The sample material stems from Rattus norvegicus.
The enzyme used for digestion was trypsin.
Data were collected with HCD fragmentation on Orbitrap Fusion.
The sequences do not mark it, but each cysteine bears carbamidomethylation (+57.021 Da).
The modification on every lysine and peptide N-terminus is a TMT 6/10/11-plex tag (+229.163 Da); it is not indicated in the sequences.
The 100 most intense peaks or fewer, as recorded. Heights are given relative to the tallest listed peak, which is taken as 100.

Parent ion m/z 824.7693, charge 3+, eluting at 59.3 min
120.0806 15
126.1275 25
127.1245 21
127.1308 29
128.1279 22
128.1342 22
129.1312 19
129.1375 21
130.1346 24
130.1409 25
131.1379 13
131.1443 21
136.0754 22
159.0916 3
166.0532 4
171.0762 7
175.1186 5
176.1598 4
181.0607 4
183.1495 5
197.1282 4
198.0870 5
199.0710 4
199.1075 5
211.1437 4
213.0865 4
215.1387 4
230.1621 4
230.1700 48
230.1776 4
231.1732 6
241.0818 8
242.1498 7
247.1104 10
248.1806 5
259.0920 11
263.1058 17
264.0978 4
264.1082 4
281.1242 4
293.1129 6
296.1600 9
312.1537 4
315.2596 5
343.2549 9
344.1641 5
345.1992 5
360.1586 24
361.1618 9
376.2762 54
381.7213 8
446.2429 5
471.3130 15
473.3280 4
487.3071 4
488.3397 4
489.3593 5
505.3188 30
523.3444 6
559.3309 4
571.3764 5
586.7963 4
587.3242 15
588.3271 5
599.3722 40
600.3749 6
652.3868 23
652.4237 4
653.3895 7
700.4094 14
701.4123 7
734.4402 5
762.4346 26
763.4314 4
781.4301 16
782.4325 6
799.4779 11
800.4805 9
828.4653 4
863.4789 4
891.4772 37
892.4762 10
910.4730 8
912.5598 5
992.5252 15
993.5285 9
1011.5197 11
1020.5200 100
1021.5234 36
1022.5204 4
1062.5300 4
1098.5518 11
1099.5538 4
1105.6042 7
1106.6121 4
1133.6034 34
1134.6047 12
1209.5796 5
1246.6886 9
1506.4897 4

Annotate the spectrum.
120.0806 imm. F, 126.1275 reporter ion, 127.1245 reporter ion, 127.1308 reporter ion, 128.1279 reporter ion, 128.1342 reporter ion, 129.1312 reporter ion, 129.1375 reporter ion, 130.1346 reporter ion, 130.1409 reporter ion, 131.1379 reporter ion, 131.1443 reporter ion, 136.0754 imm. Y, 230.1700 tag ion, 231.1732 tag ion M+1, 241.0818 internal EE-H2O, 242.1498 internal IQ, 259.0920 internal EE, 293.1129 internal YE, 315.2596 a1, 343.2549 b1, 376.2762 y1, 471.3130 b2, 487.3071 y2-H2O, 505.3188 y2, 571.3764 a3, 599.3722 b3, 600.3749 b3 M+1, 652.3868 y3, 653.3895 y3 M+1, 734.4402 a4, 762.4346 b4, 763.4314 b4 M+1, 781.4301 y4, 782.4325 y4 M+1, 863.4789 a5, 891.4772 b5, 892.4762 b5 M+1, 910.4730 y5, 992.5252 a6, 993.5285 a6 M+1, 1011.5197 y6, 1020.5200 b6, 1021.5234 b6 M+1, 1022.5204 b6 M+2, 1098.5518 y7, 1099.5538 y7 M+1, 1105.6042 a7, 1106.6121 a7 M+1, 1133.6034 b7, 1134.6047 b7 M+1, 1209.5796 y8-NH3, 1246.6886 b8

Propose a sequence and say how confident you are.
#1 LQQYEEIIQSTEEFEK 99%

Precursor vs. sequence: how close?
We calculate m/z 824.7685, so the error is +0.9 ppm.

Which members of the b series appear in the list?
b1, b2, b3, b4, b5, b6, b7 and b8.

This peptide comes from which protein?
Centromere/kinetochore protein zw10 homolog (Zw10, Q4V8C2), residues 357 to 372.